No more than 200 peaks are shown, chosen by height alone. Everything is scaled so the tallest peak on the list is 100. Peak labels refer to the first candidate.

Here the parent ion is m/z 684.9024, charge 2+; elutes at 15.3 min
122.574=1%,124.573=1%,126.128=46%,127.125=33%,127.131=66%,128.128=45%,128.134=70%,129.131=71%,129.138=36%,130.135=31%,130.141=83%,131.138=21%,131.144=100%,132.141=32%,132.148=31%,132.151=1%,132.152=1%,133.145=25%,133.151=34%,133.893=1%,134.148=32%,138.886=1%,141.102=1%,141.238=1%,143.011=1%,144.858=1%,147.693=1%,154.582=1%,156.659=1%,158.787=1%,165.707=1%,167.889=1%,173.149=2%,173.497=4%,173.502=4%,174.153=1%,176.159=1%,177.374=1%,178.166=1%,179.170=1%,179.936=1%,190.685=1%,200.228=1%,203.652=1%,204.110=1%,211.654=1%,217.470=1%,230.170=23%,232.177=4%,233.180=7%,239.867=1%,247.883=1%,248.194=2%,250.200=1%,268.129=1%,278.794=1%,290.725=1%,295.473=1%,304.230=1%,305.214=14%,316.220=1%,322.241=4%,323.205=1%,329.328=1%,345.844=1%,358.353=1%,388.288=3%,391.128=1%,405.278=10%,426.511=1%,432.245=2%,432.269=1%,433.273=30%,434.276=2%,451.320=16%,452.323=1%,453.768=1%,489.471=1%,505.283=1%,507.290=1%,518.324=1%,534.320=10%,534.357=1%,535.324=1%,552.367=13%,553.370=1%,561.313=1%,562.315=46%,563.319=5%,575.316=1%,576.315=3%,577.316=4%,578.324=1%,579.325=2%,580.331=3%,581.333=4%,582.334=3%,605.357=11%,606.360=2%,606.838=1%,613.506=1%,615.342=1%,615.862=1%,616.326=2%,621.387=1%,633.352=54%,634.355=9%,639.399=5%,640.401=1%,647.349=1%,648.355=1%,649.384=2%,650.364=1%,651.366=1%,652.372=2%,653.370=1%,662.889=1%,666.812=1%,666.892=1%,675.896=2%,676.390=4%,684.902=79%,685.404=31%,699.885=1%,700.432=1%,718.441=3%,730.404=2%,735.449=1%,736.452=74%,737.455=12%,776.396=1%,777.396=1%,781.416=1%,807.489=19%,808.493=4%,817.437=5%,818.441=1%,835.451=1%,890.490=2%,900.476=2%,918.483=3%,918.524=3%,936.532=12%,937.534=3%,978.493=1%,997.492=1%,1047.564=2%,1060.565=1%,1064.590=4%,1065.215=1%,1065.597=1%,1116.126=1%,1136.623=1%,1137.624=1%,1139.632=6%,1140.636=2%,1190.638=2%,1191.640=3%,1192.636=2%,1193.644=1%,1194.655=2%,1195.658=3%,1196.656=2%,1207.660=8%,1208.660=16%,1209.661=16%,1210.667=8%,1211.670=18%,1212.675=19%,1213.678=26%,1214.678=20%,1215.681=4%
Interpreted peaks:
tag reporter: 131.144
tag reporter: 130.141
p++: 684.902
y4: 736.452
tag reporter: 129.131
tag reporter: 128.134
tag reporter: 127.131
b3: 633.352
b2: 562.315
tag reporter: 126.128
tag reporter: 128.128
tag reporter: 129.138
tag reporter: 133.151
tag reporter: 127.125
tag reporter: 134.148
tag reporter: 132.141
tag reporter: 132.148
tag reporter: 130.135
p++ isotope: 685.404
b1: 433.273
tag reporter: 133.145
tag reporter: 131.138
y5: 807.489
y1: 451.320
cleaved tag: 305.214
y2: 552.367
y4 isotope: 737.455
y6: 936.532
a3: 605.357
a2: 534.320
a1: 405.278
b3 isotope: 634.355
y3: 639.399
b2 isotope: 563.319
b5: 817.437
p-NH3++: 676.390
y5 isotope: 808.493
y4-H2O: 718.441
y6 isotope: 937.534
b6: 918.483
y6-H2O: 918.524
b4: 730.404
p-H2O++: 675.896
a6: 890.490
b6-H2O: 900.476
b1 isotope: 434.276
b3-NH3: 616.326
a3 isotope: 606.360
y2-H2O: 534.357
b3-H2O: 615.342
a2 isotope: 535.324
y3-H2O: 621.387
y2 isotope: 553.370
b5 isotope: 818.441
y1 isotope: 452.323
tag reporter: 132.151
y3 isotope: 640.401
tag reporter: 132.152
Top candidate: [+304.2071]-QEAPSTK[+304.2071] [0.99]
PTMs: a TMTpro tag on the N-terminus and a TMTpro tag on K7
Error: -0.2 ppm
Intensity explained: 80%
Cleavages seen: 6 of 6
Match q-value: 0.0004
From protein: Neural cell adhesion molecule 1 (Ncam1, A0A8I6ACD2)
Location: 976-982
Organism: Rattus norvegicus
Order taken from the database: none

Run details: In terms of species, the sample is from Rattus norvegicus. The sample: material: whole brain. The peptides come from proteins digested with trypsin. The peptide ions were fragmented by HCD; the mass spectrometer was Orbitrap Fusion.